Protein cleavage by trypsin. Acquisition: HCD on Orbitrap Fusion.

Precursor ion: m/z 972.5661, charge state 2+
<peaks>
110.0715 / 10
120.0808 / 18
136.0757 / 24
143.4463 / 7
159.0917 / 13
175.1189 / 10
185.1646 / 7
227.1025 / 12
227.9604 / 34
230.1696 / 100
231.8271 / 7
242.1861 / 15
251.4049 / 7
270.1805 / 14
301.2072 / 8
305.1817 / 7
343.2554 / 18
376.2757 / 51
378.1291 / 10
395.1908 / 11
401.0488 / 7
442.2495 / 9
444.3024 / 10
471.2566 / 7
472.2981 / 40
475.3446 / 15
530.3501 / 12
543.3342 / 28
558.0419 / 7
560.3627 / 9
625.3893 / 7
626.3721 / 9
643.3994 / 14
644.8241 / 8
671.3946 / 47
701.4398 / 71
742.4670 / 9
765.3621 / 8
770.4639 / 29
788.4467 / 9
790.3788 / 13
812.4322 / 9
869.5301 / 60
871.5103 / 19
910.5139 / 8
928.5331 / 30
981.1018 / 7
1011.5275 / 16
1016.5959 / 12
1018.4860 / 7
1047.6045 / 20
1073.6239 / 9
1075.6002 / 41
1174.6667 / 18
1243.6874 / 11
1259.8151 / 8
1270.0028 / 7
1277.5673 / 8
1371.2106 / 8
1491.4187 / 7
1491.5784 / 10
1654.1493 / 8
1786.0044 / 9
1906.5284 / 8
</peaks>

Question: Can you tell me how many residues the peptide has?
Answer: Residue count: 14.

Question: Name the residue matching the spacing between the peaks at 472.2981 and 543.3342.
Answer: The peaks are 71.0361 apart, matching alanine (A) with residue mass 71.0371.

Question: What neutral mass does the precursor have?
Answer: 1943.118 Da, which is the difference m/z − 1.00728 multiplied by 2.

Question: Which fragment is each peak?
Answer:
376.28: y1 +K(tmt)
475.34: y2 +V
701.44: y4 +PE
869.53: y6 +PA
1016.60: y7 +F
1073.62: y8 +G
1174.67: y9 +T
343.26: b1 +(tmt)-L
472.30: b2 +E
543.33: b3 +A
671.39: b4 +Q
770.46: b5 +V
871.51: b6 +T
928.53: b7 +G
1075.60: b8 +F
1243.69: b10 +PA
910.51: b7-H2O
444.30: a2
643.40: a4
742.47: a5
1047.60: a8
227.10: internal PE
395.19: internal PAPE
120.08: imm. F
230.17: cleaved tag

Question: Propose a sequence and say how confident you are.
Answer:
  (tmt)-LEAQVTGFPAPEVK(tmt) [0.99]

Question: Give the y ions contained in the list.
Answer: y1, y2, y4, y6, y7, y8 and y9.

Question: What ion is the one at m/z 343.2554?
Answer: mz=343.2554; ion=b1; description=the first residue (L), charge 1+